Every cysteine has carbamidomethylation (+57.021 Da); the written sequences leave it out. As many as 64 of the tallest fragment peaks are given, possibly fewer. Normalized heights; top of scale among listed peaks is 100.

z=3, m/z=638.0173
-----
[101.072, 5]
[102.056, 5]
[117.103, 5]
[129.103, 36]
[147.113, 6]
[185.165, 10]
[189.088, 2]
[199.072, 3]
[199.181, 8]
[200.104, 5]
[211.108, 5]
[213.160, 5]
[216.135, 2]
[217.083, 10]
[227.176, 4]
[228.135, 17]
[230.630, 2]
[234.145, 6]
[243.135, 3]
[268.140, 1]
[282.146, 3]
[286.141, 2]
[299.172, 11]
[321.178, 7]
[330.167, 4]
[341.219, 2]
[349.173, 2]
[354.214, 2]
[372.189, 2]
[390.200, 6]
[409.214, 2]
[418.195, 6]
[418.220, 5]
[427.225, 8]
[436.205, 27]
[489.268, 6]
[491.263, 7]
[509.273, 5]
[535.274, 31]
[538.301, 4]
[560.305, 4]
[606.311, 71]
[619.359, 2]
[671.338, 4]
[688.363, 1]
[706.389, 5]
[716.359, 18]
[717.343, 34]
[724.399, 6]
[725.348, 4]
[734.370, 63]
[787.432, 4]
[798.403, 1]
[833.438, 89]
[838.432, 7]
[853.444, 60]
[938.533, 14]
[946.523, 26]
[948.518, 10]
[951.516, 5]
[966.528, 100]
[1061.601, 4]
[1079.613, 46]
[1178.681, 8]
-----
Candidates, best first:
1. KPAGPSVSELIVQAVS[Formyl]SSK: 60%
2. KPAGPSVSELIVQAVSS[Formyl]SK: 30%
Protein: Histone H1.1 (H1-1, P43275)
Position in protein: 36-54
Protein's organism: Mus musculus
Annotated peaks, taking the likeliest candidate:
| m/z | ion |
|---|---|
| 101.072 | immonium Q |
| 102.056 | immonium E |
| 129.103 | y1-H2O |
| 147.113 | y1 |
| 185.165 | int(IV-CO) |
| 189.088 | int(SE-CO) |
| 199.072 | int(SE-H2O) |
| 199.181 | int(LI-CO) |
| 200.104 | int(QA) |
| 213.160 | int(IV) |
| 216.135 | y2-H2O |
| 217.083 | int(SE) |
| 227.176 | int(LI) |
| 228.135 | int(VQ) |
| 234.145 | y2 |
| 243.135 | int(EL) |
| 268.140 | y5^2 |
| 286.141 | int(AVS[Formyl]) |
| 299.172 | int(VQA) |
| 321.178 | y3 |
| 330.167 | int(SEL) |
| 341.219 | int(IVQ) |
| 354.214 | b4 |
| 418.195 | y4-H2O |
| 418.220 | b9-H2O^2 |
| 427.225 | b9^2 |
| 436.205 | y4 |
| 509.273 | int(PAGPSV) |
| 535.274 | y5 |
| 538.301 | b6 |
| 606.311 | y6 |
| 619.359 | b7-H2O |
| 706.389 | b8-H2O |
| 716.359 | y7-H2O |
| 717.343 | y7-NH3 |
| 724.399 | b8 |
| 734.370 | y7 |
| 787.432 | b16-H2O^2 |
| 833.438 | y8 |
| 853.444 | b9 |
| 938.533 | a10 |
| 946.523 | y9 |
| 948.518 | b10-H2O |
| 966.528 | b10 |
| 1061.601 | b11-H2O |
| 1079.613 | b11 |
| 1178.681 | b12 |

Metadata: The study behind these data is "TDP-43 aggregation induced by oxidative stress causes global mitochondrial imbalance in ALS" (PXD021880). The analysed material came from Mus musculus. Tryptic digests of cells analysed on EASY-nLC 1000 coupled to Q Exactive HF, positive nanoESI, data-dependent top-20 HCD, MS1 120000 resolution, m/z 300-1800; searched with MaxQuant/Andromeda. For digestion, trypsin was used. MS/MS acquired on Q Exactive HF. Multiply charged fragments may be listed at their singly charged m/z, since the data were charge-deconvoluted.